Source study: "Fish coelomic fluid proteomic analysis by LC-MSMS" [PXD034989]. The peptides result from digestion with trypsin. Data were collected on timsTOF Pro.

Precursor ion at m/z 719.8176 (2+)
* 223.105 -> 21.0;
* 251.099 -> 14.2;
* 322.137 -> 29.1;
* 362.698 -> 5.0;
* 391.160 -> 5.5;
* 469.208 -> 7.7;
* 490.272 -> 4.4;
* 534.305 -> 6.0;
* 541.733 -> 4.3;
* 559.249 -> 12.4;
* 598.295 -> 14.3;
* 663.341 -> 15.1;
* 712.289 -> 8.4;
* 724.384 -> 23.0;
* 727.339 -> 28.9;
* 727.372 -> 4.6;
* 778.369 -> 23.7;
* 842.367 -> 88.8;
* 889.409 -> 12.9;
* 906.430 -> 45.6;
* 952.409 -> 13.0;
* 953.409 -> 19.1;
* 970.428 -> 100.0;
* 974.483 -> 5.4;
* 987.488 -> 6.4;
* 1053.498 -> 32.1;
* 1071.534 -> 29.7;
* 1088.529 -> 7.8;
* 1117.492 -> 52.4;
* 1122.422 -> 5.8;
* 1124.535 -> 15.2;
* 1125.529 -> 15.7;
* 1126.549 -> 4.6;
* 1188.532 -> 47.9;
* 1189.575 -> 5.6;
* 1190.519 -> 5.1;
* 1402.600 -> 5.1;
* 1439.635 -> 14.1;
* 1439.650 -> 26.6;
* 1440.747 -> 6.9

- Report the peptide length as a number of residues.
  It contains 11 residues.

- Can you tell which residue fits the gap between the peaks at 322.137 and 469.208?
  Gap 147.071: phenylalanine (F), residue mass 147.068.

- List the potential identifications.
  SYAFQDEM[+15.9949]YIR (secure)

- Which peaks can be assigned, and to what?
  a2	223.11
b2	251.10
b3	322.14
int(FQD)	391.16
b4	469.21
y8^2	559.25
y4	598.30
y5-CH4SO	663.34
b6	712.29
y5	727.34
y6-CH4SO	778.37
y6	842.37
y7-CH4SO	906.43
y7-H2O	952.41
y7	970.43
y8-CH4SO	1053.50
y8	1117.49
y9-CH4SO	1124.54
y9-CH4SO 13C	1125.53
y9	1188.53